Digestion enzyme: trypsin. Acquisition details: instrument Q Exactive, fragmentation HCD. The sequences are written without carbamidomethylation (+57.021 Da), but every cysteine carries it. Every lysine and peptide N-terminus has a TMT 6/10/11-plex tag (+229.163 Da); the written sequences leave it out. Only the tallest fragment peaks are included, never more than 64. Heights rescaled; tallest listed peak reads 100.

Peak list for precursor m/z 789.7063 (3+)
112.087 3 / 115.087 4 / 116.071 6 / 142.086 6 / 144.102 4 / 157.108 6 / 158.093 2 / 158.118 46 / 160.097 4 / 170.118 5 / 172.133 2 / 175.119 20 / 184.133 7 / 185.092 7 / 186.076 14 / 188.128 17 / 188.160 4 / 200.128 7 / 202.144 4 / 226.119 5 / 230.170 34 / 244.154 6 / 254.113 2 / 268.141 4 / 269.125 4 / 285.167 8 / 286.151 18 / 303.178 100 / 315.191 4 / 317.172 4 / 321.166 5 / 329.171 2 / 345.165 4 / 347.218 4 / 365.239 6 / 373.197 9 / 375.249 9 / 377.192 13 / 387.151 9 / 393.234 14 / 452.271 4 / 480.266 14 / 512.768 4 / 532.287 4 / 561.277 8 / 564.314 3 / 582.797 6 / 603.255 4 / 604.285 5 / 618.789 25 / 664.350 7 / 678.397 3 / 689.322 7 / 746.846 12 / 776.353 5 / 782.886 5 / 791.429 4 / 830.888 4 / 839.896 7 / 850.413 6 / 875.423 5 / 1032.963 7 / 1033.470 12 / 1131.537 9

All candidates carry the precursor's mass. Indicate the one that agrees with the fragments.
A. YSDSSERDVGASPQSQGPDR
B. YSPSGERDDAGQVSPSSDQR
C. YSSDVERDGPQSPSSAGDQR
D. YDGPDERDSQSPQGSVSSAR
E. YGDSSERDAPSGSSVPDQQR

B, YSPSGERDDAGQVSPSSDQR.

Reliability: 99%
Peak labels:
303.178  y2
230.170  whole tag
618.789  b9(2+)
175.119  y1
286.151  y2-NH3
480.266  b2
393.234  b1
1033.470  b18(2+) 13C
746.846  b12(2+)
387.151  internal-PSSD
1131.537  y11
285.167  y2-H2O
561.277  b8(2+)
1032.963  b18(2+)
689.322  y6
664.350  b4
839.896  b14(2+)
185.092  internal-SP
365.239  a1
157.108  y1-H2O
850.413  b6
776.353  y7
875.423  y8
830.888  b14-H2O(2+)
345.165  y6(2+)
452.271  a2
112.087  Imm-R-NH3
158.093  y1-NH3